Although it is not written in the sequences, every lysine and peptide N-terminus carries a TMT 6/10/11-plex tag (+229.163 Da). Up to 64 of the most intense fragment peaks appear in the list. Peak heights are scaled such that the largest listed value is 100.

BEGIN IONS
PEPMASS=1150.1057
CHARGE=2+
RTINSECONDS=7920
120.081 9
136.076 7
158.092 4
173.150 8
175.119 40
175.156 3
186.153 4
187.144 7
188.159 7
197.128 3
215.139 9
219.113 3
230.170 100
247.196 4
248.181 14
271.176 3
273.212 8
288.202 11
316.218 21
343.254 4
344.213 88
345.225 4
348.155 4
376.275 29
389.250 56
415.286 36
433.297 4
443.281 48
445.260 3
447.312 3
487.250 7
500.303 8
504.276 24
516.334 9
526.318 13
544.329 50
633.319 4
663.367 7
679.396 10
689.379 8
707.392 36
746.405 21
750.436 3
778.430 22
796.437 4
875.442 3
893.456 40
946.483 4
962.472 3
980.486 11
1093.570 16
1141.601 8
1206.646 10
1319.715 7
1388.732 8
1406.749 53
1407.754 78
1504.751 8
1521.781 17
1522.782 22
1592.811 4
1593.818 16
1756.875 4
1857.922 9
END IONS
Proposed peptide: NVTYADSLIFAEIEDTIR
Estimated confidence: high, 99%
Elemental formula: C100[13C]4H164N23[15N]O34
Monoisotopic mass: 2298.1946 Da
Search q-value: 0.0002
From protein: Trans-1,2-dihydrobenzene-1,2-diol dehydrogenase (Dmel\CG3609, Q9VQB4)
Protein positions: 306-323
Species: Drosophila melanogaster
Order not fixed by the main ion series: none
Labelled peaks: 175.119: y1 | 288.202: y2 | 389.250: y3 | 504.276: y4 | 633.319: y5 | 746.405: y6 | 875.442: y7 | 946.483: y8 | 1319.715: y11 | 1406.749: y12 | 1521.781: y13 | 1592.811: y14 | 344.213: b1 | 443.281: b2 | 544.329: b3 | 707.392: b4 | 778.430: b5 | 893.456: b6 | 980.486: b7 | 1093.570: b8 | 1206.646: b9 | 158.092: y1-NH3 | 271.176: y2-NH3 | 487.250: y4-NH3 | 1388.732: y12-H2O | 1504.751: y13-NH3 | 526.318: b3-H2O | 689.379: b4-H2O | 962.472: b7-H2O | 316.218: a1 | 415.286: a2 | 516.334: a3 | 679.396: a4 | 750.436: a5 | 187.144: int TI-CO | 197.128: int TI-H2O | 215.139: int TI | 219.113: int FA | 348.155: int FAE | 120.081: immonium F | 136.076: immonium Y | 230.170: cleaved tag | 1407.754: y12 13C | 1522.782: y13 13C

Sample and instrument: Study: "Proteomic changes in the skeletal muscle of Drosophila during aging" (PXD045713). Organism: Drosophila melanogaster. Sample conditions: run type: fraction series; strain: w1118; material: thorax (skeletal muscle), male; mixed conditions: age 1 week and 8 weeks; fraction: 14. Protein cleavage by trypsin. Fragmentation by HCD; spectra measured on Orbitrap Fusion.